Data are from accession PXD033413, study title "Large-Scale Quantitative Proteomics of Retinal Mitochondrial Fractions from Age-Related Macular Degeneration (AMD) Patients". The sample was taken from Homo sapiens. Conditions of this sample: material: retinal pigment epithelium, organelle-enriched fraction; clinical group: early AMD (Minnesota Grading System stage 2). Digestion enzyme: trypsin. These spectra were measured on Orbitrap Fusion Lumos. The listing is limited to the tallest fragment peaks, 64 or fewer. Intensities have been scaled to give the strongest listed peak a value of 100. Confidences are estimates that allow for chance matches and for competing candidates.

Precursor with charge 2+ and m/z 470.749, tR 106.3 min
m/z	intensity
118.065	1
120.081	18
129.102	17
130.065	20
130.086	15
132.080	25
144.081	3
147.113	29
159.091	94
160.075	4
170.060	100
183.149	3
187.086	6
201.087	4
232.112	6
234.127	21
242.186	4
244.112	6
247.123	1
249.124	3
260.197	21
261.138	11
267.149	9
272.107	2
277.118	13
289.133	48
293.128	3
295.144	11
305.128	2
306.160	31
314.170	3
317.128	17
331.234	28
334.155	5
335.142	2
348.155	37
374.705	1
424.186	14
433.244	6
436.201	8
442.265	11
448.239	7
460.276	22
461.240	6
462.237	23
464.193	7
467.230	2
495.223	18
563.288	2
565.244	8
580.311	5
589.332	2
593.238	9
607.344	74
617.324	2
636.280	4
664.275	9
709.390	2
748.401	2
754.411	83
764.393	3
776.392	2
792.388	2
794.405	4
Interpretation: WFFEALK [high, 99%]
Modified residues: none | Formula: C49H65N9O10 | Cleavages seen: 6 of 6 | Protein: TLC domain-containing protein 4 (TLCD4, Q96MV1) | Protein positions: 159-165 | Neutral mass: 939.483 Da | Residues the ladder does not order: none
Annotated peaks: 147.113 y1, 260.197 y2, 331.234 y3, 460.276 y4, 607.344 y5, 754.411 y6, 334.155 b2, 129.102 y1-18, 130.086 y1-17, 242.186 y2-18, 442.265 y4-18, 589.332 y5-18, 306.160 a2, 462.237 precursor-17^2, 201.087 internal EA, 249.124 internal FE-28, 267.149 internal FF-28, 277.118 internal FE, 295.144 internal FF, 314.170 internal EAL, 348.155 internal FEA, 424.186 internal FFE, 461.240 internal FEAL, 495.223 internal FFEA, 120.081 immonium F, 159.091 immonium W